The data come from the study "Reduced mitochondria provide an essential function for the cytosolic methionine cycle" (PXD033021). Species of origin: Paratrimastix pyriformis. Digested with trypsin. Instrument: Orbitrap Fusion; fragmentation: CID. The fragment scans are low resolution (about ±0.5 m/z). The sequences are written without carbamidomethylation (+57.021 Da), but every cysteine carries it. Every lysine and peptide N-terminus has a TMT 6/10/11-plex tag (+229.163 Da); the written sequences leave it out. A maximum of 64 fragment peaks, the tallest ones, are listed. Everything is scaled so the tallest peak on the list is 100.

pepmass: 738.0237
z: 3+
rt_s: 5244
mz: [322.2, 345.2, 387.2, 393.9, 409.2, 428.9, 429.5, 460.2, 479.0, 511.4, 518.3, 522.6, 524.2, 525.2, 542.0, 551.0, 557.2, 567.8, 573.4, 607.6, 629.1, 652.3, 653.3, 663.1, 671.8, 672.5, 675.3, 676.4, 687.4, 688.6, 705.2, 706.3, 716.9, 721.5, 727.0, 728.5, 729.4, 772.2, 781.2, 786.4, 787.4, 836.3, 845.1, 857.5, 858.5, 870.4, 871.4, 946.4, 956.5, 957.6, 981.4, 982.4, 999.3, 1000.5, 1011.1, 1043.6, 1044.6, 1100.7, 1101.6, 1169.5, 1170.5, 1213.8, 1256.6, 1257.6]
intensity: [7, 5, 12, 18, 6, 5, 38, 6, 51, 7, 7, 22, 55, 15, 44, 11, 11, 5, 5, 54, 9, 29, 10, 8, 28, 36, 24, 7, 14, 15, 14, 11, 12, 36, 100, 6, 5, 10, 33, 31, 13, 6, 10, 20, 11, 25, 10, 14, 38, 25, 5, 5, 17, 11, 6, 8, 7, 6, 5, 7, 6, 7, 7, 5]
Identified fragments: 322.2 -> y2 | 393.9 -> b7++ | 409.2 -> y3 | 479.0 -> b9++ | 522.6 -> b10++ | 524.2 -> y4 | 525.2 -> y4 13C | 542.0 -> b11-H2O++ | 551.0 -> b11++ | 573.4 -> b4 | 607.6 -> b12++ | 629.1 -> y11++ | 652.3 -> y5 | 653.3 -> y5 13C | 663.1 -> b13-H2O++ | 671.8 -> b13++ | 687.4 -> b6 | 728.5 -> b14-H2O++ | 772.2 -> b15-H2O++ | 781.2 -> b15++ | 786.4 -> b7 | 787.4 -> b7 13C | 845.1 -> b16++ | 857.5 -> b8 | 858.5 -> b8 13C | 870.4 -> y7 | 871.4 -> y7 13C | 946.4 -> b18++ | 956.5 -> b9 or y19++ | 981.4 -> y8-H2O | 982.4 -> y8-NH3 | 999.3 -> y8 | 1000.5 -> y8 13C | 1043.6 -> b10 | 1100.7 -> b11 | 1169.5 -> y10 | 1170.5 -> y10 13C | 1256.6 -> y11 | 1257.6 -> y11 13C
ID: ASNAGGVAVSGLEMSQN(deam)SM(ox)R - 0.85; alternatively ASNAGGVAVSGLEMSQ(deam)NSM(ox)R - 0.15
Calculated mass: 2211.0463 Da
Precursor mass error: +1.4 ppm
Explained intensity: 62%
Cleavages seen: 13 of 19
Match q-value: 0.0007
Neutral mass: 2211.049 Da